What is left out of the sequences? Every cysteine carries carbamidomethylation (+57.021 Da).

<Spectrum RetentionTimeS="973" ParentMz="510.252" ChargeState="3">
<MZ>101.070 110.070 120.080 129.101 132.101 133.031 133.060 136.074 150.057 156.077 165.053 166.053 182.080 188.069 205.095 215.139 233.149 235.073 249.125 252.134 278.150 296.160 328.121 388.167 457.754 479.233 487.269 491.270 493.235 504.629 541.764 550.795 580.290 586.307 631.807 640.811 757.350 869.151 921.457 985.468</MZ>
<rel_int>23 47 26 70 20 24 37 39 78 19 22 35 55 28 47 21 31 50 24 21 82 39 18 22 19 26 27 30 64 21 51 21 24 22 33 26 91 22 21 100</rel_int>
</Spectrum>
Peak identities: y1 = 150.057 | y2 = 249.125 | b6^2 = 388.167 | b8 = 985.468 | b8^2 = 493.235 | b9^2 = 541.764 | b11^2 = 640.811 | b11-18^2 = 631.807 | internal-PPT-18 = 278.150 | internal-PPT = 296.160 | immonium Q = 101.070 | immonium H = 110.070
Possible sequences: {"M(ox)HQPHQPLPPTVM": "75%", "MH(ox)QPHQPLPPTVM": "5%", "MHQPH(ox)QPLPPTVM": "5%"}
Positional isomers that this scan does not fully resolve.
Organism: Bos taurus; Measured neutral mass: 1527.734 Da

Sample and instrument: Species of origin: Homo sapiens. Conditions of this sample: material: sperm; extract: acid-extracted protamines, gel bands of protamine 1 and 2. Enzyme: chymotrypsin. Which instrument? Orbitrap Fusion Lumos.